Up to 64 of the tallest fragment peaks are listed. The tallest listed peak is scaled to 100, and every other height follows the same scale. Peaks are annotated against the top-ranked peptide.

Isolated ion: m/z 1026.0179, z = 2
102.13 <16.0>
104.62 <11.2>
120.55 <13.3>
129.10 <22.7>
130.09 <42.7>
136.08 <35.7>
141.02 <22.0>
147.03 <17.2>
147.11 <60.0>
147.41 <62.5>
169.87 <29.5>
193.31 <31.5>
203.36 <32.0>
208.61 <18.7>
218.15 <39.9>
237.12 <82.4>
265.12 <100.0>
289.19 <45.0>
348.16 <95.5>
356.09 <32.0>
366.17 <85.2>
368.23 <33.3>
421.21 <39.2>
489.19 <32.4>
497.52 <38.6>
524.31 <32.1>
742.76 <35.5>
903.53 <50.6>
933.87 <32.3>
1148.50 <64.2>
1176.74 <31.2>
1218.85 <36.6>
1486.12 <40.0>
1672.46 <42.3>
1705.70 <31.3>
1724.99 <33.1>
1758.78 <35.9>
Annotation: 147.11 is y1, 218.15 is y2, 289.19 is y3, 903.53 is y9, 265.12 is b2, 366.17 is b3, 1148.50 is b10, 129.10 is y1-H2O, 130.09 is y1-NH3, 348.16 is b3-H2O, 237.12 is a2, 136.08 is imm Y
Candidate sequences:
  TYTMIGTHENPGLYALAAK, probability 0.90
Mods: none
Calculated mass: 2050.0194 Da

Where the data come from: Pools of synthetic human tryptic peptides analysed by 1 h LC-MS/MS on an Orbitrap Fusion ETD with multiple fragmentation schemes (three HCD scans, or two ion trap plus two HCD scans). Conditions of this sample: run type: standard. Spectra were acquired by HCD fragmentation. Origin: chemical peptide synthesis.